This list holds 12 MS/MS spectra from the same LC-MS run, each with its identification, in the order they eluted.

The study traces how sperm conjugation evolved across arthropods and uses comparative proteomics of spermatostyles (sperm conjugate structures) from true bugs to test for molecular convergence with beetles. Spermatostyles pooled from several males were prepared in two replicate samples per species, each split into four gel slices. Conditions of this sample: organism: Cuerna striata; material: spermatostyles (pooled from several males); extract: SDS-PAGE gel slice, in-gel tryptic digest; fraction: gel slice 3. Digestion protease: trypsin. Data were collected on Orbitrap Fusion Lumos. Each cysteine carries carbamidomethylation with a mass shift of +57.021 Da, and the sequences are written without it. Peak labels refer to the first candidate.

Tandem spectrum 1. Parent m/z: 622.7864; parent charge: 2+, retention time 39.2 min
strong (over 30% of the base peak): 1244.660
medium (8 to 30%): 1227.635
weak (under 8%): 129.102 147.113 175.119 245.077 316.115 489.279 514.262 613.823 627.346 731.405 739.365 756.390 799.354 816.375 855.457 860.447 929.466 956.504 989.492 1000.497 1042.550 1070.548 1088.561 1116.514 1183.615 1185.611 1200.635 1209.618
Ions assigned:
- 175.119: y(1)+
- 245.077: b(2)+
- 316.115: b(3)+
- 799.354: y(6)-NH3+
- 816.375: y(6)+
- 929.466: y(7)+
- 1000.497: y(8)+
Candidate sequences:
* DEAINNFHER (90%)
Mods: none
Theoretical neutral mass: 1243.5582 Da
Precursor mass error: +0.1 ppm
Neutral mass: 1243.558 Da

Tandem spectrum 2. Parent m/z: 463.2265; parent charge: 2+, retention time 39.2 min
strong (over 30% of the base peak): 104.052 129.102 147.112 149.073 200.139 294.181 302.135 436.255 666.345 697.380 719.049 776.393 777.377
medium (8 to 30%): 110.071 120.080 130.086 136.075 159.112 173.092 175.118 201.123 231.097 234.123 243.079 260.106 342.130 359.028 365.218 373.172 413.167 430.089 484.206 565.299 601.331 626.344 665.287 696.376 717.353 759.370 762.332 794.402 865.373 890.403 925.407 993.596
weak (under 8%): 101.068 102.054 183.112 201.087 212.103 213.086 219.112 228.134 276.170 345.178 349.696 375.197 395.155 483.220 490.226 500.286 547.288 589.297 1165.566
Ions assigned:
- 102.054: imm E
- 104.052: imm M
- 120.080: imm F
- 129.102: y(1)-H2O+
- 130.086: y(1)-NH3+
- 147.112: y(1)+
- 173.092: int. EA-CO
- 201.087: int. EA
- 213.086: int. TE-H2O
- 219.112: int. AF
- 231.097: int. TE
- 243.079: b(2)-NH3+
- 260.106: b(2)+
- 276.170: y(2)-H2O+
- 294.181: y(2)+
- 302.135: int. TEA
- 365.218: y(3)+
- 373.172: int. TEAA
- 436.255: y(4)+
- 547.288: y(5)-H2O+
- 565.299: y(5)+
- 666.345: y(6)+
- 776.393: y(7)-H2O+
- 777.377: y(7)-NH3+
- 794.402: y(7)+
Candidate sequences:
* MQTEAAFK (99%)
Mods: none
Theoretical neutral mass: 924.4375 Da
Precursor mass error: +1.0 ppm
Neutral mass: 924.438 Da

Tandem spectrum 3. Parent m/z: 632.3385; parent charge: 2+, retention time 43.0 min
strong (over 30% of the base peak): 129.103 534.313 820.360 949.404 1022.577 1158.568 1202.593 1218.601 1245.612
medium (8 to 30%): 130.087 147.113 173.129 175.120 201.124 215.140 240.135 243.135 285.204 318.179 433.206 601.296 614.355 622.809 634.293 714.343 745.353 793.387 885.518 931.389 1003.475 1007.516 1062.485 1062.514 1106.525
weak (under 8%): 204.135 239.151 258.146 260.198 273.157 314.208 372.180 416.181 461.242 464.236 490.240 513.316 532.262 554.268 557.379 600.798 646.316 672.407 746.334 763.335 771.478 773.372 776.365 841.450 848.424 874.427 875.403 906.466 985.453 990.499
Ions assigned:
- 129.103: y(1)-H2O+
- 130.087: y(1)-NH3+
- 147.113: y(1)+
- 204.135: y(2)+
- 239.151: b(2)-H2O+
- 240.135: b(2)-NH3+
- 318.179: y(3)+
- 416.181: y(4)-NH3+
- 433.206: y(4)+
- 532.262: y(5)+
- 646.316: y(6)+
- 776.365: y(7)-NH3+
- 793.387: y(7)+
- 906.466: y(8)+
- 990.499: y(9)-NH3+
- 1007.516: y(9)+
Candidate sequences:
* KQTIFNVDNGK (90%)
Mods: none
Theoretical neutral mass: 1262.6619 Da
Precursor mass error: +0.4 ppm
Neutral mass: 1262.662 Da

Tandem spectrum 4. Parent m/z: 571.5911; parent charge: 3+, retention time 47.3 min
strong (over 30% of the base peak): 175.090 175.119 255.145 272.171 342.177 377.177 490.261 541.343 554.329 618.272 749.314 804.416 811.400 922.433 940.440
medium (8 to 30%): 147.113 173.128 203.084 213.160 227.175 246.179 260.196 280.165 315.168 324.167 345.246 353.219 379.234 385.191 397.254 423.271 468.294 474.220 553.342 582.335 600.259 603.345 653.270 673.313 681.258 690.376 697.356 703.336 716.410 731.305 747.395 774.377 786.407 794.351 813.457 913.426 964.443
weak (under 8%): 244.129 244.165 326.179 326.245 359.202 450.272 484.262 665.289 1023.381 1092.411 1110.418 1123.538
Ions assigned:
- 175.119: y(1)+
- 244.129: b(2)+
- 315.168: int. GGSI
- 377.177: y(3)+
- 474.220: b(4)+
- 490.261: y(4)+
- 600.259: b(6)-H2O+
- 603.345: y(5)+
- 618.272: b(6)+
- 690.376: y(6)+
- 731.305: b(7)-H2O+
- 747.395: y(7)+
- 749.314: b(7)+
- 786.407: y(8)-H2O+
- 804.416: y(8)+
- 964.443: y(9)+
- 1023.381: b(10)+
- 1092.411: b(11)-H2O+
- 1110.418: b(11)+
Candidate sequences:
* KDTESGMCGGSIISDR (99%)
Mods: only the fixed ones
Theoretical neutral mass: 1711.7505 Da
Precursor mass error: +0.5 ppm
Neutral mass: 1711.751 Da

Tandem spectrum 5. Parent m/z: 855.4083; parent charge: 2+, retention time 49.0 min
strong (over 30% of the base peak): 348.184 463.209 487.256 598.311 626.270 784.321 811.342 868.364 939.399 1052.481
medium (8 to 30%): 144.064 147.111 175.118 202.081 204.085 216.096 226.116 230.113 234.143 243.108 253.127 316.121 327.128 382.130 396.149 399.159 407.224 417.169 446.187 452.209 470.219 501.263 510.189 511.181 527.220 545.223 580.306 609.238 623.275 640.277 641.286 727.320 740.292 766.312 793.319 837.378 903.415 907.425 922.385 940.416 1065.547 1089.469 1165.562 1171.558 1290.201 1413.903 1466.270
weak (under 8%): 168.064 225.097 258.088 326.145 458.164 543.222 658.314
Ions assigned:
- 147.111: y(1)+
- 202.081: b(2)+
- 216.096: int. NT
- 234.143: y(2)+
- 243.108: int. GGQ
- 316.121: b(3)+
- 348.184: y(3)+
- 399.159: b(4)-H2O+
- 417.169: b(4)+
- 446.187: y(4)-NH3+
- 463.209: y(4)+
- 527.220: b(5)-H2O+
- 545.223: b(5)+
- 609.238: y(5)-NH3+
- 626.270: y(5)+
- 641.286: b(6)-NH3+
- 658.314: b(6)+
- 811.342: y(7)+
- 868.364: y(8)+
- 922.385: y(9)-NH3+
- 939.399: y(9)+
- 1052.481: y(10)+
- 1165.562: y(11)+
Candidate sequences:
* NSNTQIIAGGQYDNSK (99%)
Mods: none
Theoretical neutral mass: 1708.8016 Da
Precursor mass error: +0.2 ppm
Neutral mass: 1708.802 Da

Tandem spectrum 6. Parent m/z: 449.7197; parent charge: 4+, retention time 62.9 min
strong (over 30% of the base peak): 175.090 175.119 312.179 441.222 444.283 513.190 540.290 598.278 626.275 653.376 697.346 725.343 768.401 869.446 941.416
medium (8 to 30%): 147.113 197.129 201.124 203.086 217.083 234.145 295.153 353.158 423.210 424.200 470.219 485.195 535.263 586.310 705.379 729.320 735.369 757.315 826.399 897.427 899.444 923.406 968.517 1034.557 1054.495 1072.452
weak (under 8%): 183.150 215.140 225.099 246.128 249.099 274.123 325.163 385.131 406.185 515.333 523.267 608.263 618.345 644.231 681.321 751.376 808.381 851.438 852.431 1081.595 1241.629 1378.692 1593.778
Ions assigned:
- 175.090: a(2)+
- 175.119: y(1)+
- 201.124: int. VT
- 203.086: b(2)+
- 217.083: int. TD
- 225.099: int. SH
- 246.128: int. CI-CO
- 274.123: int. CI
- 295.153: y(2)-NH3+
- 312.179: y(2)+
- 353.158: int. GASH
- 385.131: int. SHC
- 423.210: y(3)-H2O+
- 424.200: y(3)-NH3+
- 441.222: y(3)+
- 523.267: y(4)-NH3+
- 540.290: y(4)+
- 653.376: y(5)+
- 751.376: y(6)-NH3+
- 768.401: y(6)+
- 851.438: y(7)-H2O+
- 852.431: y(7)-NH3+
- 869.446: y(7)+
- 968.517: y(8)+
- 1081.595: y(9)+
- 1241.629: y(10)+
- 1378.692: y(11)+
- 1593.778: y(14)+
Candidate sequences:
* AMGASHCIVTDLVEHR (99%)
Mods: only the fixed ones
Theoretical neutral mass: 1794.8505 Da
Precursor mass error: -0.5 ppm
Neutral mass: 1794.850 Da

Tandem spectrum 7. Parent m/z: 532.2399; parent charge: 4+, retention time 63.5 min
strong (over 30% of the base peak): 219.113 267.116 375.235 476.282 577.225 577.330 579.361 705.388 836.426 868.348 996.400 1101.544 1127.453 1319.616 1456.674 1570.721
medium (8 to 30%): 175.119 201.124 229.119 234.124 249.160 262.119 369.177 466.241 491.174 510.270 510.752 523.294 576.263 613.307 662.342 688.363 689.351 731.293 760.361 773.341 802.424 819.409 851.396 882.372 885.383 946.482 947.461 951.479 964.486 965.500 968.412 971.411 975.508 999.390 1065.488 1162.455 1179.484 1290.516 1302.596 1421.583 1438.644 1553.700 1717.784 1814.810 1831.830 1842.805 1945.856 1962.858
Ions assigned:
- 175.119: y(1)+
- 201.124: int. LS
- 234.124: int. NF-CO
- 262.119: int. NF
- 267.116: a(2)+
- 375.235: y(3)+
- 476.282: y(4)+
- 577.330: y(5)+
- 688.363: y(6)-NH3+
- 705.388: y(6)+
- 819.409: y(7)-NH3+
- 836.426: y(7)+
- 946.482: y(8)-H2O+
- 947.461: y(8)-NH3+
- 964.486: y(8)+
- 1101.544: y(9)+
- 1162.455: b(9)+
- 1290.516: b(10)+
- 1302.596: y(11)-NH3+
- 1319.616: y(11)+
- 1456.674: y(12)+
- 1553.700: y(13)-NH3+
- 1570.721: y(13)+
- 1717.784: y(14)+
- 1814.810: y(15)-NH3+
- 1831.830: y(15)+
- 1945.856: y(16)-NH3+
- 1962.858: y(16)+
Candidate sequences:
* YMNFNHSMHQMQTTLSR (99%)
Mods: none
Theoretical neutral mass: 2124.9292 Da
Precursor mass error: +0.6 ppm
Neutral mass: 2124.930 Da

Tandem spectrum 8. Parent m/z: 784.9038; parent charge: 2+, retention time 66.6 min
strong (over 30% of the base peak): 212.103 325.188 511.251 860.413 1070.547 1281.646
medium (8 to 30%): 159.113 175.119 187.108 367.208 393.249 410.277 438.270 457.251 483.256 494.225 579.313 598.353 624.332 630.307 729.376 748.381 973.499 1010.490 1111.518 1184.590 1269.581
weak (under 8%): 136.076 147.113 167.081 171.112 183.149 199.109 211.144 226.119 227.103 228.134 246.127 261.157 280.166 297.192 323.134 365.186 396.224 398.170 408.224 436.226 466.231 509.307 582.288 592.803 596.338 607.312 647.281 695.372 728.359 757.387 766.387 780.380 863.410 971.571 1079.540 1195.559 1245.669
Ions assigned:
- 159.113: a(2)+
- 175.119: y(1)+
- 187.108: b(2)+
- 325.188: int. NPL
- 436.226: y(3)+
- 592.803: y(10)++
- 630.307: y(5)+
- 729.376: y(6)+
- 860.413: y(7)+
- 973.499: y(8)+
- 1070.547: y(9)+
- 1184.590: y(10)+
- 1281.646: y(11)+
Candidate sequences:
* SVTPNPLMVGHNFR (99%)
Mods: none
Theoretical neutral mass: 1567.7929 Da
Precursor mass error: +0.1 ppm
Neutral mass: 1567.793 Da

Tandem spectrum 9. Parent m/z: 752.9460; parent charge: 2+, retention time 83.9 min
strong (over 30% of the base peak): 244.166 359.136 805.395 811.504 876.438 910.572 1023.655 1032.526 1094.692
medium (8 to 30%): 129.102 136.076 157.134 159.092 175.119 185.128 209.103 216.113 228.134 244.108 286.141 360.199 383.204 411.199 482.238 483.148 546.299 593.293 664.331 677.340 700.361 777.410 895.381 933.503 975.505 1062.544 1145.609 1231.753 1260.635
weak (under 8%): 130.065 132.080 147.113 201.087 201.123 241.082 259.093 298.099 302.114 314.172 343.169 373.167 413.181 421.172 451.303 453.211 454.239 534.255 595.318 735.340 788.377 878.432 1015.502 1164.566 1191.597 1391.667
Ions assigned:
- 175.119: y(1)+
- 314.172: int. LAE
- 383.204: a(4)+
- 411.199: b(4)+
- 454.239: a(5)+
- 482.238: b(5)+
- 595.318: b(6)+
- 811.504: y(7)+
- 910.572: y(8)+
- 1023.655: y(9)+
- 1094.692: y(10)+
- 1231.753: y(11)+
Candidate sequences:
* SSVHAIVPLLLAER (90%)
Mods: none
Theoretical neutral mass: 1503.8773 Da
Precursor mass error: +0.1 ppm
Neutral mass: 1503.877 Da
Apparently also in the isolation window: GWDLGVAQMSVGQR (2+), giving b(2)+ 244.108, b(3)+ 359.136, y(3)+ 360.199, y(5)+ 546.299, y(6)+ 677.340, y(7)+ 805.395, y(8)+ 876.438, y(9)+ 975.505, y(10)+ 1032.526, y(11)+ 1145.609, y(12)+ 1260.635

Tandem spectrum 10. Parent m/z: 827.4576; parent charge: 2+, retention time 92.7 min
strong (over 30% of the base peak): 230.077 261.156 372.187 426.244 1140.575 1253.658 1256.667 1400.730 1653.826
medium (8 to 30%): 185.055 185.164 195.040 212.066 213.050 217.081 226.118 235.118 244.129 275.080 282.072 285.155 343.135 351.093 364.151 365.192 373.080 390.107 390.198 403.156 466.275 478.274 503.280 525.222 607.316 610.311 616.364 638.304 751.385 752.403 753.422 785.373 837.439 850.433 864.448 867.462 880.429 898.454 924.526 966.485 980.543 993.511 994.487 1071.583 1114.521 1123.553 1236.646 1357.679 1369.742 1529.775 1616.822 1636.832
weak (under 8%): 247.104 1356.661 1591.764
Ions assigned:
- 285.155: b(3)+
- 426.244: y(4)+
- 924.526: y(9)+
- 1071.583: y(10)+
- 1256.667: y(12)+
- 1369.742: y(13)+
Candidate sequences:
* GNIIGQFTANVLPPGR (90%)
Mods: none
Theoretical neutral mass: 1652.8998 Da
Precursor mass error: +0.5 ppm
Neutral mass: 1652.901 Da
Apparently also in the isolation window: DNCNDDESEFLCLNHLIENK (3+), giving b(2)+ 230.077, y(2)+ 261.156, b(3)+ 390.107, y(3)+ 390.198, y(4)+ 503.280, y(5)+ 616.364, y(6)+ 753.422, y(7)+ 867.462, y(8)+ 980.543, y(9)+ 1140.575, y(10)+ 1253.658, y(11)+ 1400.730, y(12)+ 1529.775

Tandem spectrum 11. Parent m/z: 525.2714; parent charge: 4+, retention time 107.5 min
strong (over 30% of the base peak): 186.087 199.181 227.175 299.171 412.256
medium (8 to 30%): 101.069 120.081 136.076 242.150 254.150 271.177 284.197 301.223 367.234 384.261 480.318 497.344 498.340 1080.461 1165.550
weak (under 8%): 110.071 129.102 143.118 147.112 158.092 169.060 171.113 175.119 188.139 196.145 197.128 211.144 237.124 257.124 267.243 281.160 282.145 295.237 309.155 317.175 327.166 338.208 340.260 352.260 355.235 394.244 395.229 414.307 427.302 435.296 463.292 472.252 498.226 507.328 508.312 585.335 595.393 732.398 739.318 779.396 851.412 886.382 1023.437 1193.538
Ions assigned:
- 110.071: imm H
- 120.081: imm F
- 136.076: imm Y
- 158.092: y(1)-NH3+
- 175.119: y(1)+
- 271.177: y(2)-NH3+
- 384.261: y(3)-NH3+
- 498.340: y(4)+
- 595.393: y(5)+
- 739.318: b(6)+
- 886.382: b(7)+
- 1023.437: b(8)+
- 1080.461: b(9)+
- 1165.550: a(10)+
- 1193.538: b(10)+
Candidate sequences:
* DNSHWVFHGLFYPPLLR (99%)
Mods: none
Theoretical neutral mass: 2097.0585 Da
Precursor mass error: -0.9 ppm
Neutral mass: 2097.056 Da

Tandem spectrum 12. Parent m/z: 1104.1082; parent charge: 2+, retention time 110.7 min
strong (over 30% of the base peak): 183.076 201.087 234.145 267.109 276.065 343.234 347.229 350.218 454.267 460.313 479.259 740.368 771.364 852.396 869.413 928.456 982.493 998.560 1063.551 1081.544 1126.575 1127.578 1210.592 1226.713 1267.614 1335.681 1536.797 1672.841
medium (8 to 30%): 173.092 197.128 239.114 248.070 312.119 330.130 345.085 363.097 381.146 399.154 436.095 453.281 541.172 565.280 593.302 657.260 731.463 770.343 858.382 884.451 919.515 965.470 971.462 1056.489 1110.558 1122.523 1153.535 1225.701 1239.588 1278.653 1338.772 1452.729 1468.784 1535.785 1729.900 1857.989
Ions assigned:
- 343.234: y(3)+
- 350.218: b(3)+
- 453.281: y(4)-H2O+
- 454.267: y(4)-NH3+
- 479.259: b(4)+
- 593.302: b(5)+
- 740.368: b(6)+
- 852.396: b(7)-NH3+
- 869.413: b(7)+
- 965.470: b(8)-NH3+
- 982.493: b(8)+
- 1063.551: b(9)-H2O+
- 1210.592: b(10)+
- 1225.701: y(12)+
- 1226.713: y(12)+ iso1
- 1267.614: b(11)+
- 1535.785: b(14)-NH3+
- 1536.797: b(14)-NH3+ iso1
- 1857.989: y(17)+
Candidate sequences:
* VLHENFEIVEGIATAIQPVK (90%)
Mods: none
Theoretical neutral mass: 2206.1998 Da
Precursor mass error: +0.9 ppm
Neutral mass: 2206.202 Da